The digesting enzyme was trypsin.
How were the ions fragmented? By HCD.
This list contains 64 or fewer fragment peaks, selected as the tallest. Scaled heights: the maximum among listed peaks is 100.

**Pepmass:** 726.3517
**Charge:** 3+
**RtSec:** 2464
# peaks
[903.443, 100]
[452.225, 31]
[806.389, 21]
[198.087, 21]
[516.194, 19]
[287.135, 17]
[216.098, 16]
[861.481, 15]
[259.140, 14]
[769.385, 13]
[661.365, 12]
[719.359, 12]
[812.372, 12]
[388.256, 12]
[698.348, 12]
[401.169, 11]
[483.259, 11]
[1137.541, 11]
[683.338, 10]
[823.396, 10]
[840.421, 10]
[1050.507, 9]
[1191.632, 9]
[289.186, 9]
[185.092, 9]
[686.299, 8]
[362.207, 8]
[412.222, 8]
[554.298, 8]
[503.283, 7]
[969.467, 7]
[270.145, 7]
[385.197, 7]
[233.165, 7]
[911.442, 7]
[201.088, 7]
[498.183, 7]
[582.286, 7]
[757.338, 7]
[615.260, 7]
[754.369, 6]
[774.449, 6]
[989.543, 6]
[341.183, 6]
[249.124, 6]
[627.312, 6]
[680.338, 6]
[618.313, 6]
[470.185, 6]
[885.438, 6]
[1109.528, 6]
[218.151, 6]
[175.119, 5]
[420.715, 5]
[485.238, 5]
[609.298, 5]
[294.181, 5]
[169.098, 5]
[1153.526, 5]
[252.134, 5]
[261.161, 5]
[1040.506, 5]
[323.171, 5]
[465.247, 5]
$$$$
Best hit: ASGAPATAAAAEASFPSTDDVAAK [99%]
Calculated monoisotopic mass: 2176.0284 Da | Mass error: +2.2 ppm | Intensity explained: 69% | Measured neutral mass: 2176.033 Da | Cleavage: one end was not made by the enzyme | Residues the ladder does not order: A1-G3, P5-A8, A23-K24
Peak annotations:
* 169.098 = AP internal
* 185.092 = PS internal
* 198.087 = b3-18
* 201.088 = AE internal
* 216.098 = b3
* 218.151 = y2
* 252.134 = PAT-18 internal
* 259.140 = a4
* 270.145 = PAT internal
* 287.135 = b4
* 289.186 = y3
* 341.183 = APAT internal
* 388.256 = y4
* 401.169 = PSTD internal
* 412.222 = PATAA internal
* 452.225 = y9(2+)
* 483.259 = PATAAA internal
* 503.283 = y5
* 516.194 = PSTDD internal
* 609.298 = b8-18
* 615.260 = PSTDDV internal
* 618.313 = y6
* 627.312 = b8
* 680.338 = b9-18
* 698.348 = b9
* 719.359 = y7
* 769.385 = b10
* 806.389 = y8
* 840.421 = b11
* 885.438 = y9-18
* 903.443 = y9
* 969.467 = b12
* 1040.506 = b13
* 1050.507 = y10
* 1109.528 = b14-18
* 1137.541 = y11